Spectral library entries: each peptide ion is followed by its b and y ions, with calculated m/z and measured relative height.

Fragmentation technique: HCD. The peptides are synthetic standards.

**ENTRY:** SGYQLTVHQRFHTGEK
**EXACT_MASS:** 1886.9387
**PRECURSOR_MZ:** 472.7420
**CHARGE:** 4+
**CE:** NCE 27
# mass/charge;Relative intensity;Annotation
145.061;36.5;b2
147.113;15.8;y1
308.124;8.3;b3
333.177;3.5;y3
380.528;7.7;y9^3+
413.551;4.7;y10^3+
434.225;7.0;y4
436.183;4.5;b4
437.730;2.4;y7^2+
447.234;19.0;y11^3+
484.928;53.9;y12^3+
501.759;12.9;y8^2+
527.615;30.3;y13^3+
570.289;62.3;y9^2+
571.283;15.4;y5
581.285;1.6;b15^3+
581.969;58.3;y14^3+
600.976;58.7;y15^3+
619.823;25.1;y10^2+
670.347;83.3;y11^2+
726.889;100.0;y12^2+
790.918;33.8;y13^2+
//

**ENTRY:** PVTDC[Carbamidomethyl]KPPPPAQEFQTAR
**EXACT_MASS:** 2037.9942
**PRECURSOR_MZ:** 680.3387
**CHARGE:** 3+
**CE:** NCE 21
# mass/charge;Relative intensity;Annotation
175.119;3.9;y1
197.128;43.2;b2
298.176;7.3;b3
399.694;5.2;b7^2+
413.203;11.1;b4
440.220;4.3;y7^2+
448.221;17.4;b8^2+
475.262;3.3;y4
496.747;18.1;b9^2+
545.273;7.1;b10^2+
572.791;11.0;y10^2+
580.792;9.7;b11^2+
621.317;3.8;y11^2+
622.331;9.6;y5
644.821;10.0;b12^2+
669.844;34.0;y12^2+
701.329;8.6;b6
709.343;8.4;b13^2+
733.891;4.1;y13^2+
751.373;7.9;y6
813.906;16.6;y14^2+
871.420;15.3;y15^2+
879.432;8.1;y7
921.944;100.0;y16^2+
950.469;4.3;y8
971.478;10.2;y17^2+
1047.522;12.9;y9
1144.575;5.0;y10
1338.680;5.9;y12
//

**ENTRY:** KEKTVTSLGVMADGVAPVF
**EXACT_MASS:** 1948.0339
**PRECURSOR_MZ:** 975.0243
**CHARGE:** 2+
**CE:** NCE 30
# mass/charge;Relative intensity;Annotation
166.086;4.7;y1
258.145;2.6;b2
265.155;13.0;y2
362.207;100.0;y3
433.245;34.0;y4
586.356;7.3;b5
680.861;5.7;b13^2+
687.404;5.5;b6
709.371;12.7;b14^2+
758.906;7.5;b15^2+
774.436;4.7;b7
794.424;14.9;b16^2+
842.951;9.9;b17^2+
887.520;10.8;b8
892.485;19.7;b18^2+
944.541;5.3;b9
1043.609;14.3;b10
1174.650;7.2;b11
1245.687;3.3;b12
1360.714;4.5;b13
1417.736;3.1;b14
1516.804;7.8;b15
1587.841;11.5;b16
//

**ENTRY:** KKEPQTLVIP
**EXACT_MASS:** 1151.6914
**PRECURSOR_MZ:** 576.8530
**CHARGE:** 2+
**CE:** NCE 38
# mass/charge;Relative intensity;Annotation
116.071;100.0;y1
229.155;19.7;y2
257.197;6.6;b2
356.703;2.5;b6^2+
386.240;6.3;b3
413.245;13.9;b7^2+
462.779;4.1;b8^2+
519.321;0.7;b9^2+
611.351;5.4;b5
712.399;5.8;b6
825.483;16.3;b7
924.551;26.0;b8
1037.635;6.9;b9
//